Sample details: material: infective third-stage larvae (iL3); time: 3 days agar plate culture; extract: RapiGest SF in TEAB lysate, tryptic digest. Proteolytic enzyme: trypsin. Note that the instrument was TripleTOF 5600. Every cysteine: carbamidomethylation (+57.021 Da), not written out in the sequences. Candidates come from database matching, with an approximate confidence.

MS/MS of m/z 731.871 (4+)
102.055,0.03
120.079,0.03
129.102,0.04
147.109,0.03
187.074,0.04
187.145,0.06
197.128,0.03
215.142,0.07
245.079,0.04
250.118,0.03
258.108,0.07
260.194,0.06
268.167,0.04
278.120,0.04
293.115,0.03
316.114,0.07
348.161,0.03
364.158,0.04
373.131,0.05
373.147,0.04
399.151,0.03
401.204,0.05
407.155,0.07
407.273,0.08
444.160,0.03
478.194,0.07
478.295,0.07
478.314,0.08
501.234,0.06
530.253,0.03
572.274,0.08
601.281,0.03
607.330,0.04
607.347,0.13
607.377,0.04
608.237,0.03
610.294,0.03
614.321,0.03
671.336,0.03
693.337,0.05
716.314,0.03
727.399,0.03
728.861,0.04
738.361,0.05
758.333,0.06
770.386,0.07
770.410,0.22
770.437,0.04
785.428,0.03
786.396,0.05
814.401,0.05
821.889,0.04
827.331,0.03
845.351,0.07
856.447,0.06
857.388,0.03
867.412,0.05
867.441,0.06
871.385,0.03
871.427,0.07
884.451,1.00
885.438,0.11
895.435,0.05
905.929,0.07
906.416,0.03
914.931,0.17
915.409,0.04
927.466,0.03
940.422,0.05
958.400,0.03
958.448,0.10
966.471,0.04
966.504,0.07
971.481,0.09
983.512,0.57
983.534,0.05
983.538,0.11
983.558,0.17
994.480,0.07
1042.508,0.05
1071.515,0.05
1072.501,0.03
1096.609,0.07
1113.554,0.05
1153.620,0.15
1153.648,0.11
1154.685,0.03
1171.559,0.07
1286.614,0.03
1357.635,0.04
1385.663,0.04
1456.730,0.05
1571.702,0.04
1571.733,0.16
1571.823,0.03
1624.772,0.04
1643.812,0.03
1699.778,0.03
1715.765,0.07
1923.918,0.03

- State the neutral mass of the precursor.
  In daltons, 2923.455, from (m/z − 1.00728) × 4.

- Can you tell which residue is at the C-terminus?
  The residue is lysine (K).

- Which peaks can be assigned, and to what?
  m/z 260.19: y_2+
m/z 407.27: y_3+
m/z 478.30: y_4+
m/z 607.35: y_5+
m/z 770.41: y_6+
m/z 884.45: y_7+
m/z 983.51: y_8+
m/z 1096.61: y_9+
m/z 1153.62: y_10+
m/z 770.39: y_14++
m/z 927.47: y_17++
m/z 215.14: b_2+
m/z 401.20: b_4+
m/z 530.25: b_5+
m/z 601.28: b_6+
m/z 716.31: b_7+
m/z 845.35: b_8+
m/z 958.45: b_9+
m/z 1071.52: b_10+
m/z 1385.66: b_13+
m/z 693.34: b_13++
m/z 1456.73: b_14+
m/z 728.86: b_14++
m/z 1571.73: b_15+
m/z 821.89: b_16++
m/z 914.93: b_18++
m/z 971.48: b_19++
m/z 129.10: y_1-H2O+
m/z 867.41: y_7-NH3+
m/z 966.50: y_8-NH3+
m/z 197.13: b_2-H2O+
m/z 268.17: b_3-H2O+
m/z 827.33: b_8-H2O+
m/z 940.42: b_9-H2O+
m/z 1624.77: b_16-H2O+
m/z 905.93: b_18-H2O++
m/z 906.42: b_18-NH3++
m/z 1923.92: b_19-H2O+
m/z 187.15: a_2+
m/z 258.11: internal DAA
m/z 293.12: internal YE
m/z 316.11: internal ADE
m/z 407.16: internal NYE
m/z 478.19: internal NYEA
m/z 102.06: imm(E)
m/z 120.08: imm(F)

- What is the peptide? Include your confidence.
    LTADEADELLKDAADAEGLVNYEAFIK, probability 0.99